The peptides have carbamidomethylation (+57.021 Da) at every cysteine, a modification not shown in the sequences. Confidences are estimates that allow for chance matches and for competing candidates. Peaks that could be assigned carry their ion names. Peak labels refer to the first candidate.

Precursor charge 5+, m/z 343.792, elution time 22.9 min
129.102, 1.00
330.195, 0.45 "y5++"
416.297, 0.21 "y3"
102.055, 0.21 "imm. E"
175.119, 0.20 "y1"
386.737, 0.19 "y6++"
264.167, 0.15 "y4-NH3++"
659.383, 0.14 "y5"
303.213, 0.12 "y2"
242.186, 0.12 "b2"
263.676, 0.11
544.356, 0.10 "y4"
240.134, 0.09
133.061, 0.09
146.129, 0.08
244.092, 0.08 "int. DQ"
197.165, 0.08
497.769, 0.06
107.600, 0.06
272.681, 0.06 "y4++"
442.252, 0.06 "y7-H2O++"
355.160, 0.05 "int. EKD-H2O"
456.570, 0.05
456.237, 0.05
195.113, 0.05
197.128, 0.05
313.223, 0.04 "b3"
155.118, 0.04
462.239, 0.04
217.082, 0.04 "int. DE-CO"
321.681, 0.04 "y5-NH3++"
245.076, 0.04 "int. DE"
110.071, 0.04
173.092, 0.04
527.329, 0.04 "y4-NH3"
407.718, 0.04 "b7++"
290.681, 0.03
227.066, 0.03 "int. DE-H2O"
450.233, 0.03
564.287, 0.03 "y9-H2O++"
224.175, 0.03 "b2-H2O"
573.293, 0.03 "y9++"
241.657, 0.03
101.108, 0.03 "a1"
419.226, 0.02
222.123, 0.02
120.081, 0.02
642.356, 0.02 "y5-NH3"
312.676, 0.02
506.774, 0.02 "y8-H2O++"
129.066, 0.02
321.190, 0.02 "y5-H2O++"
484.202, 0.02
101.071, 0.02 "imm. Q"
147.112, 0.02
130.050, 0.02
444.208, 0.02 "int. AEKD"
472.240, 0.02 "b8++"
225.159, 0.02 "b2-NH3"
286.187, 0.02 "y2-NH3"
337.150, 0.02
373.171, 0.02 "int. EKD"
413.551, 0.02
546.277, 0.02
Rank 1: KIAEKDEELDQLKR [50%]; or KIAEKDEEIDQLKR [50%]
The I/L forms fit the peaks equally well.
Neutral mass: 1713.924 Da

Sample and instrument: Source species: Homo sapiens. The peptides come from proteins digested with trypsin. Fragmented by HCD.